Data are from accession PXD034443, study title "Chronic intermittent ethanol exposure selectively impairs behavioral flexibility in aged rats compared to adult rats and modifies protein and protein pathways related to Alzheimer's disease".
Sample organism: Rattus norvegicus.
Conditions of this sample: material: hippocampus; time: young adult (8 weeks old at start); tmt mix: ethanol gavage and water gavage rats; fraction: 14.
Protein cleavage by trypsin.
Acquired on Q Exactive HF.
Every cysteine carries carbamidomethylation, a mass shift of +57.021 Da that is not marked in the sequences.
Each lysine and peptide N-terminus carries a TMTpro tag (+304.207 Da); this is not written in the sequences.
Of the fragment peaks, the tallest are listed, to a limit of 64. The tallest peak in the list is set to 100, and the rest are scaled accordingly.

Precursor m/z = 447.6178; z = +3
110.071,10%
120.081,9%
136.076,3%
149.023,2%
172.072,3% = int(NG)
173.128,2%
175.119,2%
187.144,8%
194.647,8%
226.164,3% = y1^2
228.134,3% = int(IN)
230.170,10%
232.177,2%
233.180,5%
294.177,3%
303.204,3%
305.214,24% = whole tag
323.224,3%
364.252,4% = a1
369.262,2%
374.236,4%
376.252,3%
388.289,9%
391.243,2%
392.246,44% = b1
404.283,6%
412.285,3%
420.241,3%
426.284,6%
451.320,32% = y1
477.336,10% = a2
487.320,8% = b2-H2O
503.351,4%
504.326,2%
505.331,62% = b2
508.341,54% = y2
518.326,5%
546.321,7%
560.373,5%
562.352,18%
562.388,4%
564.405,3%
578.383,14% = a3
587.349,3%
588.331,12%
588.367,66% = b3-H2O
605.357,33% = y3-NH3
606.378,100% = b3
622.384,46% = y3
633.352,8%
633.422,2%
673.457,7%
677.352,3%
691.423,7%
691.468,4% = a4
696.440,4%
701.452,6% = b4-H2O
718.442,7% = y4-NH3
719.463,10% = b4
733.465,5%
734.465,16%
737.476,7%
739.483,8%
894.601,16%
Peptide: SLTINGK
Probability correct: 0.99
Modified residues: only the fixed ones; Calculated monoisotopic mass: 1339.8320 Da; Precursor mass error: -0.4 ppm; Backbone bonds with an ion: 6 of 6